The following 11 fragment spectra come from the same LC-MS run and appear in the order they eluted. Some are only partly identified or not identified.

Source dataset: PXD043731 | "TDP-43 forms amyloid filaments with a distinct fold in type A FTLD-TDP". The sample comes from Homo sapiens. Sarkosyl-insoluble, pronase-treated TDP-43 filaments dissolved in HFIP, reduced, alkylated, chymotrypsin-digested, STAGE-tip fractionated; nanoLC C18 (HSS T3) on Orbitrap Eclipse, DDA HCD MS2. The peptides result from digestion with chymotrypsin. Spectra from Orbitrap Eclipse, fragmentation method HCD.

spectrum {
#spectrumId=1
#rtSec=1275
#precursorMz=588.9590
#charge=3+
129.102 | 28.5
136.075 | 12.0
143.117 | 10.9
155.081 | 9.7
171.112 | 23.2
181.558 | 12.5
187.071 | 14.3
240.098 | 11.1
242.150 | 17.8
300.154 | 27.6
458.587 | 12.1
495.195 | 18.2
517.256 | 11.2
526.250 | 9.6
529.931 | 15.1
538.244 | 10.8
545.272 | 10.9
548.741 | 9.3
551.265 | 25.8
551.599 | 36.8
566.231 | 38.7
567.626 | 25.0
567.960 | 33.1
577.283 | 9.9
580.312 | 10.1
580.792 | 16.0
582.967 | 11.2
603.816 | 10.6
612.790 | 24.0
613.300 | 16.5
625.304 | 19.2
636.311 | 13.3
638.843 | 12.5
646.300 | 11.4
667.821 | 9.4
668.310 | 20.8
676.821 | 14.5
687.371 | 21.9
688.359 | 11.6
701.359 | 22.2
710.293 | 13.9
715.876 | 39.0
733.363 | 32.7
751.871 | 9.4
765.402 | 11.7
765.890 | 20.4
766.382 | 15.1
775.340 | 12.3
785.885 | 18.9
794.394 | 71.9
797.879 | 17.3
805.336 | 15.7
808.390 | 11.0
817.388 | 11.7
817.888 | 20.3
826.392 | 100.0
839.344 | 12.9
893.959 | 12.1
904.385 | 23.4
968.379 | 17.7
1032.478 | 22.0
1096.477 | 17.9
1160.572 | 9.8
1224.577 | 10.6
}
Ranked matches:
* LGELQKKEEEM[Oxidation]RQM, probability 0.85
* LGELQKKEEEMRQM[Oxidation], probability 0.15
The site of the modification is ambiguous.
Bond coverage: 9 of 13 | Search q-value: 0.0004 | Residues the ladder does not order: E10-M14
Peaks accounted for for the leading candidate: 710.293 y5; 839.344 y6; 968.379 y7; 1096.477 y8; 548.741 y8(2+); 1224.577 y9; 612.790 y9(2+); 676.821 y10(2+); 733.363 y11(2+); 797.879 y12(2+); 826.392 y13(2+); 551.265 y13(3+); 171.112 b2; 300.154 b3; 517.256 y4-CH4SO; 646.300 y5-CH4SO; 775.340 y6-CH4SO; 904.385 y7-CH4SO; 1032.478 y8-CH4SO; 1160.572 y9-CH4SO; 580.792 y9-CH4SO(2+); 667.821 y10-H2O(2+); 668.310 y10-NH3(2+); 701.359 y11-CH4SO(2+); 794.394 y13-CH4SO(2+); 817.388 y13-H2O(2+); 817.888 y13-NH3(2+); 143.117 a2; 567.626 parent-CH4SO(3+); 551.599 y13(3+) isotope; 567.960 parent-CH4SO(3+) isotope

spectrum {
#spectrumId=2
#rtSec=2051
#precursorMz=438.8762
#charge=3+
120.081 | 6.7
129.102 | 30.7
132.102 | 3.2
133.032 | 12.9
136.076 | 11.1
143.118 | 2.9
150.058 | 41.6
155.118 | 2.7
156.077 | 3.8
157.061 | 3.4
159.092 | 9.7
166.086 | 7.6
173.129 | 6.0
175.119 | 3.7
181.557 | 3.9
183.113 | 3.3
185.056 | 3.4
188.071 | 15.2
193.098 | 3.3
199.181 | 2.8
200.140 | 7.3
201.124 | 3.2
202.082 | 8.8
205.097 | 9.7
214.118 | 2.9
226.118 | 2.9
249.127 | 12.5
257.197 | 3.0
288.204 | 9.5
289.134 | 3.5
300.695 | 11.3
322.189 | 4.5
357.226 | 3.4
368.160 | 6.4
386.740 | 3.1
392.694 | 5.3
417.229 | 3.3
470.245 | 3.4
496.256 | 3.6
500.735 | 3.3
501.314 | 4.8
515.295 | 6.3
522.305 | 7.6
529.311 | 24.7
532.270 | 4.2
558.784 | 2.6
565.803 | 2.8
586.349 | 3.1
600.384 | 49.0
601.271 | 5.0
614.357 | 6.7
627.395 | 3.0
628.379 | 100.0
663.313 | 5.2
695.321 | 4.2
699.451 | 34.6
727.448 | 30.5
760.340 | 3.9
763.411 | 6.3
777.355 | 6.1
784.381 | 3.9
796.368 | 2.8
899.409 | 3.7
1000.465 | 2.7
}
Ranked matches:
* LSNTN[Deamidated]C[Carbamidomethyl]KKYW, probability 0.90
Bond coverage: 8 of 9 | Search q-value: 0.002 | Residues the ladder does not order: C6-K7
Peaks accounted for: 205.097 y1; 368.160 y2; 496.256 y3; 784.381 y5; 392.694 y5(2+); 899.409 y6; 1000.465 y7; 500.735 y7(2+); 601.271 y9(2+); 201.124 b2; 183.113 b2-H2O; 173.129 a2; 136.076 immonium Y; 159.092 immonium W

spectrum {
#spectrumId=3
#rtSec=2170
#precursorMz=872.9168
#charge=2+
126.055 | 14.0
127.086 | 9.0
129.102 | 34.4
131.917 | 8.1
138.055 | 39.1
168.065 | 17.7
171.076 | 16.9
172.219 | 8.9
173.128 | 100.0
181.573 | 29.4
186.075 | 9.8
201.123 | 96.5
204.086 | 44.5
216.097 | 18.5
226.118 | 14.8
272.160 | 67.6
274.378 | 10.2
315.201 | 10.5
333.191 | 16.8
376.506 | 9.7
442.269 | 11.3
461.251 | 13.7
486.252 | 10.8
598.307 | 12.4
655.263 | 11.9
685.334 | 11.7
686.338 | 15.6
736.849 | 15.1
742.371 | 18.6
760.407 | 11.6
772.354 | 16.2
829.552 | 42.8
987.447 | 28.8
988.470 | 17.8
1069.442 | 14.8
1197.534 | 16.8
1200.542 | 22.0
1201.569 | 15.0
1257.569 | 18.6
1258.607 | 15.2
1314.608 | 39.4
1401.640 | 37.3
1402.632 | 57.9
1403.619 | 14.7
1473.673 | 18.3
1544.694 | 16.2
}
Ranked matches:
* TVAASGGGGVNMGSHQKW as its M+1 isotope, probability 0.99
Bond coverage: 12 of 17 | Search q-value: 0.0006 | Residues the ladder does not order: T1-V2, G8-V10, N11-M12, K17-W18
Peaks accounted for: 333.191 y2; 461.251 y3; 598.307 y4; 685.334 y5; 742.371 y6; 987.447 y8; 1200.542 y11; 1257.569 y12; 1314.608 y13; 1401.640 y14; 736.849 y15(2+); 772.354 y16(2+); 201.123 b2; 272.160 b3; 173.128 a2; 216.097 int. ASG; 686.338 y5 isotope; 1402.632 y14 isotope

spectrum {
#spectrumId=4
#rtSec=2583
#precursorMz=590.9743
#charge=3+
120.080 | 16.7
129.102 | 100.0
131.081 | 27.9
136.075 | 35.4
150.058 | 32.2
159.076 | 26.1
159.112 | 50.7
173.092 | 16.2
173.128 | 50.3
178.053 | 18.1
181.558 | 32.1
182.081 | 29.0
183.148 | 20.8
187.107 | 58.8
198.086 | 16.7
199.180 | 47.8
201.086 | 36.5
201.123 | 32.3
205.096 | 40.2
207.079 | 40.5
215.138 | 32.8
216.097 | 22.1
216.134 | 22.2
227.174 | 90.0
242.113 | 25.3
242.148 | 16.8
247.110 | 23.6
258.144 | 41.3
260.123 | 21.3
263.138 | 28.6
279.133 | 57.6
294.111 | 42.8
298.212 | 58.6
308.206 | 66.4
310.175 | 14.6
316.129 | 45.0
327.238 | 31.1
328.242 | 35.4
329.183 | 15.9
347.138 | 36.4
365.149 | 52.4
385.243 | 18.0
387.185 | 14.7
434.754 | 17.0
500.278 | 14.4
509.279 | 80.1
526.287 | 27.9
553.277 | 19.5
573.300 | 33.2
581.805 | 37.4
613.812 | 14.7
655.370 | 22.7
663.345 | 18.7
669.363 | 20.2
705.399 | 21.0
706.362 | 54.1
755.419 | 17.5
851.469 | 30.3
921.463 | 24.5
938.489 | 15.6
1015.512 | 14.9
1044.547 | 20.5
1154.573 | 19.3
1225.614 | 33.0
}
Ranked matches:
* SATVSVADTAQRSVSKY as its M+1 isotope, probability 0.99
Bond coverage: 7 of 16 | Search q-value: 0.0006 | Residues the ladder does not order: S1-A2, S5-V6, D8-S15
Peaks accounted for: 182.081 y1; 310.175 y2; 1154.573 y10; 1225.614 y11; 706.362 y13(2+); 159.076 b2; 260.123 b3; 242.113 b3-H2O; 131.081 a2; 136.075 immonium Y

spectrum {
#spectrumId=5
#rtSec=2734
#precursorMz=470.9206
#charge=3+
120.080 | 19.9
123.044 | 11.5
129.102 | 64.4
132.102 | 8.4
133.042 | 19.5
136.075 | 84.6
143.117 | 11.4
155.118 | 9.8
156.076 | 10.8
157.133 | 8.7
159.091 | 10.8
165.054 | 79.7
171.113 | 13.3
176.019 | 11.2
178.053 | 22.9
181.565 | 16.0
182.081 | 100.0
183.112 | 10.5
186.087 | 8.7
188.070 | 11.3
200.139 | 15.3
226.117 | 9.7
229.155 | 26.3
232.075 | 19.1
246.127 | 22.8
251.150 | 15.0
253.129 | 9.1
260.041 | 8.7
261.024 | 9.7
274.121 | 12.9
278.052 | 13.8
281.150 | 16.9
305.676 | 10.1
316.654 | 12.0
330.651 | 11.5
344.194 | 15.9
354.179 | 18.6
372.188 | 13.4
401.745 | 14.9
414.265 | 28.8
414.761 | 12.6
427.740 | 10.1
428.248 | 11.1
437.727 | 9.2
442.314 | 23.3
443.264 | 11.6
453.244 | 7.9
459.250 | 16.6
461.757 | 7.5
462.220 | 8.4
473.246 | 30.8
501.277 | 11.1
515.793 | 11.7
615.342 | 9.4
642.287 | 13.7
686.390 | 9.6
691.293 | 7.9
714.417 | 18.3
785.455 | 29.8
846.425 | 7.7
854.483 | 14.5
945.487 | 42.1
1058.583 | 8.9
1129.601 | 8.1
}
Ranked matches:
* AKSKAEVAC[Carbamidomethyl]IAVY as its M+1 isotope, probability 0.99
Bond coverage: 8 of 12 | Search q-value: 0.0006 | Residues the ladder does not order: A1-K2, S3-E6
Peaks accounted for: 182.081 y1; 281.150 y2; 200.139 b2; 615.342 b6; 714.417 b7; 785.455 b8; 945.487 b9; 473.246 b9(2+); 1058.583 b10; 1129.601 b11; 183.112 b2-NH3; 428.248 int. KAEV; 133.042 immonium C(cam); 136.075 immonium Y

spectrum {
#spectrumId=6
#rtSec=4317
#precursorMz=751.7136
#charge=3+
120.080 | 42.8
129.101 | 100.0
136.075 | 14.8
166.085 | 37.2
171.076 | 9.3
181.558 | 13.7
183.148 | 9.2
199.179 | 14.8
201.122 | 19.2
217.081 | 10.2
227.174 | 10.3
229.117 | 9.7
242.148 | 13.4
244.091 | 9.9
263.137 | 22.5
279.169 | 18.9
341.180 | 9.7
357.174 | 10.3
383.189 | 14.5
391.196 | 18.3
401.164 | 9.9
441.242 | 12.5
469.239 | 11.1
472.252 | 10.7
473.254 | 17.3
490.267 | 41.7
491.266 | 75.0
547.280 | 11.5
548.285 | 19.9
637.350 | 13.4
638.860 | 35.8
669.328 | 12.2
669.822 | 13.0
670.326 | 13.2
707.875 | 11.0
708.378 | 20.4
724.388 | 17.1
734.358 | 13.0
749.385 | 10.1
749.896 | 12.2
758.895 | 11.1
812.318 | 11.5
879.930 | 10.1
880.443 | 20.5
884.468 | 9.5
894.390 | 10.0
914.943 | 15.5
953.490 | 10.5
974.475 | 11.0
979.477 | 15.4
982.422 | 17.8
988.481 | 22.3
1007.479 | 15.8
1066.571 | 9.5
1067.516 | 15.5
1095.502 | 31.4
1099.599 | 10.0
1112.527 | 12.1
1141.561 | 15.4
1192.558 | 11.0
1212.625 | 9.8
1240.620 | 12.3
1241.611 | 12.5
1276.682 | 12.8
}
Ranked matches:
* VTSKKN[Deamidated]GQLAASVETAGDSELF, probability 0.75
Peaks accounted for: 166.085 y1; 279.169 y2; 201.122 b2; 1099.599 b11; 707.875 b14(2+); 974.475 y19-H2O(2+); 914.943 b19-NH3(2+); 120.080 immonium F

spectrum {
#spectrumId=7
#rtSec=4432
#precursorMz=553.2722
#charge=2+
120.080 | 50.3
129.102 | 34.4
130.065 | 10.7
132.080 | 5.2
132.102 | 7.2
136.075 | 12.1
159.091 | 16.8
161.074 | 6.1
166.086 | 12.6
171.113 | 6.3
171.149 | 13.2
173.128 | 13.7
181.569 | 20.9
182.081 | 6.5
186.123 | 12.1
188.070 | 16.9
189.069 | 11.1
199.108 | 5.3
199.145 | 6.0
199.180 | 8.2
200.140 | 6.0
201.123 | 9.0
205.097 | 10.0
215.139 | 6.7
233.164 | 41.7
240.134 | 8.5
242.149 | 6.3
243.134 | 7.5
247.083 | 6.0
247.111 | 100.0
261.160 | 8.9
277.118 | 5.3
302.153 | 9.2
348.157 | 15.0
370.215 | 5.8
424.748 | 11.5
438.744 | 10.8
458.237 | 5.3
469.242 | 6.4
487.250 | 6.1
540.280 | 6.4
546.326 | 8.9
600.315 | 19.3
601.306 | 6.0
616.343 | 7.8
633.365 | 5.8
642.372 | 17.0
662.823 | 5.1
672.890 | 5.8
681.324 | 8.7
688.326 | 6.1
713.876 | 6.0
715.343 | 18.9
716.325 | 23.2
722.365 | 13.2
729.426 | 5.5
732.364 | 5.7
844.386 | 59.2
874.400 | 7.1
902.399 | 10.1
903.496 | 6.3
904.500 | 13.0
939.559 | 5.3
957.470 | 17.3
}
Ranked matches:
* FLEDYVRY as its M+1 isotope, probability 0.99
Bond coverage: 5 of 7 | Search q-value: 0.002 | Residues the ladder does not order: Y5-R7
Peaks accounted for: 182.081 y1; 600.315 y4; 715.343 y5; 844.386 y6; 957.470 y7; 261.160 b2; 233.164 a2; 120.080 immonium F; 136.075 immonium Y

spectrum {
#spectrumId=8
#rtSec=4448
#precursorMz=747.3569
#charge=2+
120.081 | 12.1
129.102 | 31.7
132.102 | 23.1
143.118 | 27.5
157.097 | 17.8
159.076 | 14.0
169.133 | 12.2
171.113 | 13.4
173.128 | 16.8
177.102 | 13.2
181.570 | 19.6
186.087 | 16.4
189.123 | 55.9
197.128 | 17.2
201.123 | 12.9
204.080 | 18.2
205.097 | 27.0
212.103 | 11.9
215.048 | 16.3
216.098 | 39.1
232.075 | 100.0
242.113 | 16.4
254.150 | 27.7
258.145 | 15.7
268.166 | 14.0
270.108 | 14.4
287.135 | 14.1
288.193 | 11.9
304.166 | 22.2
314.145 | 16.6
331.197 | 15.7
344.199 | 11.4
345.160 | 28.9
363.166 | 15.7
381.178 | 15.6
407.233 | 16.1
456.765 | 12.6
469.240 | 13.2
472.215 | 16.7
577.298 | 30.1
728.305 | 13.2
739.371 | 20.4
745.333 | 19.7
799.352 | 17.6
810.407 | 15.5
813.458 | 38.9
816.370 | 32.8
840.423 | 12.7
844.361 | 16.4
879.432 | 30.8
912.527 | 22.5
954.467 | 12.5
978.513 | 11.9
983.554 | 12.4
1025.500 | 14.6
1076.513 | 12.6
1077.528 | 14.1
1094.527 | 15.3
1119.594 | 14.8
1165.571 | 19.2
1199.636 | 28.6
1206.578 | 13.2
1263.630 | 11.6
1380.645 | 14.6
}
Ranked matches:
* AC[Carbamidomethyl]ISANQAMTTGVGL, probability 0.99
Bond coverage: 7 of 14 | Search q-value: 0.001 | Residues the ladder does not order: A1-C2, S4-Q7, M9-G12
Peaks accounted for: 132.102 y1; 189.123 y2; 288.193 y3; 232.075 b2; 345.160 b3; 745.333 b7; 816.370 b8; 171.113 y2-H2O; 728.305 b7-NH3; 799.352 b8-NH3; 204.080 a2; 258.145 int. TGV; 314.145 int. ANQ

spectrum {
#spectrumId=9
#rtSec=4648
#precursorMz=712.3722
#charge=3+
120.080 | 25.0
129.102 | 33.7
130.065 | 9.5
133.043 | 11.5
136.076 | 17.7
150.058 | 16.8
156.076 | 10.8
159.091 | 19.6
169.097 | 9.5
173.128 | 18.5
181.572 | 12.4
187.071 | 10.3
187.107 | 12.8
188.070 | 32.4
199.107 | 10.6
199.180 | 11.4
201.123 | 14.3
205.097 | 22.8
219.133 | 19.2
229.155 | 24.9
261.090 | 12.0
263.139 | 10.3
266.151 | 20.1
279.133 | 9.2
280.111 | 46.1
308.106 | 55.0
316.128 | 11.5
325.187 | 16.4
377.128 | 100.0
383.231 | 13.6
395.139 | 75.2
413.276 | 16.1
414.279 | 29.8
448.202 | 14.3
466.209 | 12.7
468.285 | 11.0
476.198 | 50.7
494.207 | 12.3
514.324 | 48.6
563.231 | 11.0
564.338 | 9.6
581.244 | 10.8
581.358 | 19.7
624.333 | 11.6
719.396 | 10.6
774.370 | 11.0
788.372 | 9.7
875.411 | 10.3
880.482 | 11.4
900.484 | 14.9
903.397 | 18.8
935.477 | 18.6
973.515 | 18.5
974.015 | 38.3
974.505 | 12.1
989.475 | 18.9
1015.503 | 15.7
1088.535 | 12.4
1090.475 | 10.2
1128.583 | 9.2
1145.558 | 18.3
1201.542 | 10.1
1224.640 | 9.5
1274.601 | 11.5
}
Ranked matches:
* STGELLREELASESERSKL as its M+1 isotope, probability 0.90
Bond coverage: 6 of 18 | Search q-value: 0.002 | Residues the ladder does not order: S1-T2, G3-E4, L5-E9, S12-E13, S14-L19
Peaks accounted for: 719.396 y6; 935.477 y8; 880.482 y15(2+); 973.515 y17(2+); 1015.503 b9; 1128.583 b10; 989.475 y9-NH3; 974.015 y17(2+) isotope

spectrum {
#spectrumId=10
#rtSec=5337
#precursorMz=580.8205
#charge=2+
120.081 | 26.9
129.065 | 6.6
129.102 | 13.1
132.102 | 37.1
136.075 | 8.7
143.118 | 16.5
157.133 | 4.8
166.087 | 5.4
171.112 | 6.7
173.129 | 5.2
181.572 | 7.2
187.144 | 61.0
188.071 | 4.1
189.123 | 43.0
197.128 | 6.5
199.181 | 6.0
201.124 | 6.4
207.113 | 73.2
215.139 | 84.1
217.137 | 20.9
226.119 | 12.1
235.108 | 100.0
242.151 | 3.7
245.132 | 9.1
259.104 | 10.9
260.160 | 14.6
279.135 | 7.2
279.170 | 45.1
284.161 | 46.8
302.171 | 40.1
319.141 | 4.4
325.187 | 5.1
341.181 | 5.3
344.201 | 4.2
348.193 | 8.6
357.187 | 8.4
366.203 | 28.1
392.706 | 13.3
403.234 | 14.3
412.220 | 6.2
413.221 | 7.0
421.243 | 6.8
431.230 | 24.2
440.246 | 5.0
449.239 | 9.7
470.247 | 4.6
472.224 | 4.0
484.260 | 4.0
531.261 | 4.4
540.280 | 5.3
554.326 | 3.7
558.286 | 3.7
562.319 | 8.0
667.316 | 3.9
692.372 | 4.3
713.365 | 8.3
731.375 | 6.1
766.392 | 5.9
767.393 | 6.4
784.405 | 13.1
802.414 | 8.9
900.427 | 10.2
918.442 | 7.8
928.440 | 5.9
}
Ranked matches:
* MIAQSVTAVAGL, probability 0.99
Bond coverage: 7 of 11 | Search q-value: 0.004 | Residues the ladder does not order: M1-I2, A3-S5, V6-T7
Peaks accounted for: 132.102 y1; 189.123 y2; 260.160 y3; 245.132 b2; 531.261 b5; 731.375 b7; 802.414 b8; 171.112 y2-H2O; 242.151 y3-H2O; 713.365 b7-H2O; 784.405 b8-H2O; 217.137 a2

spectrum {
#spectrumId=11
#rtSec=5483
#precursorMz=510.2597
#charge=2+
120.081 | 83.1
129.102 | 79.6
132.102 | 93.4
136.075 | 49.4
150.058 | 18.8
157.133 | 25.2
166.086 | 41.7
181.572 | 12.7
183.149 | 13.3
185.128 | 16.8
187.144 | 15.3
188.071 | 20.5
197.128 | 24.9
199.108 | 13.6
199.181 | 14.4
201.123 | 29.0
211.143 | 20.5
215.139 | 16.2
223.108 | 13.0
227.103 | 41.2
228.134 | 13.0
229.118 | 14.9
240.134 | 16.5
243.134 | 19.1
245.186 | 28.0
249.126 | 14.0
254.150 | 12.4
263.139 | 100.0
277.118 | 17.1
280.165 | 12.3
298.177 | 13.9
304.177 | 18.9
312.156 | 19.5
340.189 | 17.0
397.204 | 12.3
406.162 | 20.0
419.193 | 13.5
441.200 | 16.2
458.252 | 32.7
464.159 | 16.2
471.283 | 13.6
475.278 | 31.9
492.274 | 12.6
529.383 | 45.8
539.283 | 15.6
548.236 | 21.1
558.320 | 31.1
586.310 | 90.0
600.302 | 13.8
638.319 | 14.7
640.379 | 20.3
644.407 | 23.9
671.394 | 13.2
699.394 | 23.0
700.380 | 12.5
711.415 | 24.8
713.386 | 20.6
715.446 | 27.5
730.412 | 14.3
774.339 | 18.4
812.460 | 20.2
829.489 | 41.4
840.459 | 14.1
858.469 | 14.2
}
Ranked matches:
* AAFEEPELL as its M+1 isotope, probability 0.65
Peaks accounted for: 132.102 y1; 245.186 y2; 471.283 y4; 419.193 b4; 548.236 b5; 774.339 b7; 120.081 immonium F